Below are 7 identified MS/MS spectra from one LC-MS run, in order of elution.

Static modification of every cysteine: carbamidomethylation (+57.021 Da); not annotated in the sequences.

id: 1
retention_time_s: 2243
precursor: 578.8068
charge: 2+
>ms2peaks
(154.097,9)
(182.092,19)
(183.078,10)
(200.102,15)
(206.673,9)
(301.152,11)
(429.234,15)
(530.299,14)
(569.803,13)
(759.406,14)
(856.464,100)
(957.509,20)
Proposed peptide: QATPTQNQLR 90%
Annotation: y7 = 856.46 | y8 = 957.51 | b2-H2O = 182.09 | b2 = 200.10 | y6 = 759.41 | y4 = 530.30 | parent-H2O++ = 569.80 | b3 = 301.15 | b2-NH3 = 183.08

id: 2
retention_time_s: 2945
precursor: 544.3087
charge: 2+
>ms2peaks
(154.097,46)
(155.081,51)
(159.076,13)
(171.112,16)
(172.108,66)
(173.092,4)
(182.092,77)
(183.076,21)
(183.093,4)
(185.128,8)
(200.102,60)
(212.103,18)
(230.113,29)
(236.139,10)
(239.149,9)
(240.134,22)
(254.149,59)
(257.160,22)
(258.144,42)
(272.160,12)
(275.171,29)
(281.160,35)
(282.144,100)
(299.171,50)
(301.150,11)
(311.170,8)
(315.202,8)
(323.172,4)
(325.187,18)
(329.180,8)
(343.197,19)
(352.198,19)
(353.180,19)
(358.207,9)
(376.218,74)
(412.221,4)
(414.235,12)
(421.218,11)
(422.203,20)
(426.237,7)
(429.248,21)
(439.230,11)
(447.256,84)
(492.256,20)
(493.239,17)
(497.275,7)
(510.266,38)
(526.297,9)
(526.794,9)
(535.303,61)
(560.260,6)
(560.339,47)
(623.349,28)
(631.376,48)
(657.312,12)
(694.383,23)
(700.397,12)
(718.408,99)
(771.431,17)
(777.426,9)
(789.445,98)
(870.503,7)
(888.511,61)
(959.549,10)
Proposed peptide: QAVASAIATQK 99%
Annotation: b3-NH3 = 282.14 | y7 = 718.41 | y8 = 789.45 | y4 = 447.26 | b2-H2O = 182.09 | y3 = 376.22 | a2 = 172.11 | parent-H2O++ = 535.30 | y9 = 888.51 | b2 = 200.10 | AT-H2O internal = 155.08 | b3 = 299.17 | y6 = 631.38 | y5 = 560.34 | y2-NH3 = 258.14 | b6-H2O = 510.27 | b3-H2O = 281.16 | y2 = 275.17 | TQ internal = 230.11 | b7-H2O = 623.35 | b8-H2O = 694.38 | y2-H2O = 257.16 | y4-H2O = 429.25 | b2-NH3 = 183.08 | b4-NH3 = 353.18 | b4-H2O = 352.20 | ASAI internal = 343.20 | TQ-H2O internal = 212.10 | y8-H2O = 771.43 | AV internal = 171.11 | AS internal = 159.08 | IATQ internal = 414.24 | y5-NH3++ = 272.16 | y7-H2O = 700.40 | ATQ internal = 301.15 | b5-H2O = 439.23 | y10 = 959.55 | y3-H2O = 358.21 | AI internal = 185.13 | AVAS internal = 329.18 | y9-H2O = 870.50 | AT internal = 173.09

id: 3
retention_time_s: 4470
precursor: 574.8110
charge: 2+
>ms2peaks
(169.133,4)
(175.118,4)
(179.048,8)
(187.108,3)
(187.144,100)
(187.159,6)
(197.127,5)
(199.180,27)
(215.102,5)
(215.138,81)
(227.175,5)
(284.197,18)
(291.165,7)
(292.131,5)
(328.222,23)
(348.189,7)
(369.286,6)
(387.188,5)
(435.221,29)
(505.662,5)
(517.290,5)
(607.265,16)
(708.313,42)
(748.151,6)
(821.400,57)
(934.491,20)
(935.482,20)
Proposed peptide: TLILTGDSGSGK 99%
Annotation: a2 = 187.14 | b2 = 215.14 | y9 = 821.40 | y8 = 708.31 | y5 = 435.22 | LI-CO internal = 199.18 | b3 = 328.22 | y10 = 934.49 | y7 = 607.27 | y3 = 291.17 | y4 = 348.19 | LTGD internal = 387.19 | LI internal = 227.18 | b2-H2O = 197.13 | y2-NH3 = 187.11

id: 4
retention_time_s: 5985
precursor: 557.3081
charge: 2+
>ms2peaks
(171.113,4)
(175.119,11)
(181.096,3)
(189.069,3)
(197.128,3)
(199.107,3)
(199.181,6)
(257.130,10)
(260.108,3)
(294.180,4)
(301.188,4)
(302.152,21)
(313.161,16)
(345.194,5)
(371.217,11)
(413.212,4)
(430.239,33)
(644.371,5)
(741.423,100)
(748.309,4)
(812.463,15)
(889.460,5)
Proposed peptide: LGMAPTIPSAR 99%
Annotation: y7 = 741.42 | y4 = 430.24 | b3 = 302.15 | y8 = 812.46 | y7++ = 371.22 | y1 = 175.12 | y6 = 644.37 | b2 = 171.11 | y4-NH3 = 413.21 | PT internal = 199.11 | GMA internal = 260.11 | PT-H2O internal = 181.10 | GM internal = 189.07

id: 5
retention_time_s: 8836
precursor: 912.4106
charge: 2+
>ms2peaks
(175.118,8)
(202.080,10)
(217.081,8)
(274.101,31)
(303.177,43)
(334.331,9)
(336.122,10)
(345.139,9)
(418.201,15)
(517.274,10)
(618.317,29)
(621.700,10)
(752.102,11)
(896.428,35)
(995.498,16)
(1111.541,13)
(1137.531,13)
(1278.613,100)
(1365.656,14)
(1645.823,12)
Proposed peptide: SEGANSPADVFMTVDAGR 99%
Annotation: y12 = 1278.61 | y3 = 303.18 | y8 = 896.43 | b3 = 274.10 | y6 = 618.32 | y9 = 995.50 | y4 = 418.20 | y13 = 1365.66 | NS internal = 202.08 | y5 = 517.27 | b4 = 345.14 | b2 = 217.08 | y1 = 175.12

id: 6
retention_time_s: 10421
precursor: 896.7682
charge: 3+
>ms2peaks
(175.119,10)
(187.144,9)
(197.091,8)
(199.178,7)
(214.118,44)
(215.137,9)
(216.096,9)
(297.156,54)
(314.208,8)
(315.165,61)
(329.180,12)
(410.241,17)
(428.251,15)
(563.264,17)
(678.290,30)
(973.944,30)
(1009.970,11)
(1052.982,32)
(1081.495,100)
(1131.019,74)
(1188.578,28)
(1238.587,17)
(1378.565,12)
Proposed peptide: VNTLVGSALEAVRGEQAEADDEQMR 90%
Annotation: y20++ = 1081.50 | y21++ = 1131.02 | b3 = 315.17 | b3-H2O = 297.16 | b2 = 214.12 | y19++ = 1052.98 | y5 = 678.29 | y17++ = 973.94 | b4-H2O = 410.24 | y4 = 563.26 | b4 = 428.25 | NTL internal = 329.18 | y12 = 1378.57 | y1 = 175.12 | TL-CO internal = 187.14 | TL internal = 215.14 | NT internal = 216.10 | b2-NH3 = 197.09 | TLV internal = 314.21

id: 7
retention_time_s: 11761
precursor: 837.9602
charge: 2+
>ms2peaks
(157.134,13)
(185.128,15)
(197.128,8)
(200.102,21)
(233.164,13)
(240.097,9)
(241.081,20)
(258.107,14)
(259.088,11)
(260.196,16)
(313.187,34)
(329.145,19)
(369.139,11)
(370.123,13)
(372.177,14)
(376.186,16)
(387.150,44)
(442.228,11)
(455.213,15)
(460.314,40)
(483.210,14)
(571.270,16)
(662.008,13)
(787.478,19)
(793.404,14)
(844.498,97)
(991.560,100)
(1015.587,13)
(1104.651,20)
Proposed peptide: IAQEEIFGPVMSIIK 99%
Annotation: y9 = 991.56 | y8 = 844.50 | QEE internal = 387.15 | y4 = 460.31 | b3 = 313.19 | AQ internal = 200.10 | y10 = 1104.65 | AQE internal = 329.15 | y7 = 787.48 | y2 = 260.20 | b5 = 571.27 | b2 = 185.13 | EEI internal = 372.18 | QE internal = 258.11 | a2 = 157.13 | b4 = 442.23 | QEE-H2O internal = 369.14 | QE-H2O internal = 240.10 | PV internal = 197.13

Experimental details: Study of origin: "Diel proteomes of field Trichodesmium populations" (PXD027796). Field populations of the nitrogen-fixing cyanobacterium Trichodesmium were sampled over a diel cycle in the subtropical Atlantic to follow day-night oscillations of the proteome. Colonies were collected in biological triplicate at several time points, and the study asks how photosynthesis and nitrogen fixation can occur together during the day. Digested with trypsin. Instrument used: Q Exactive HF.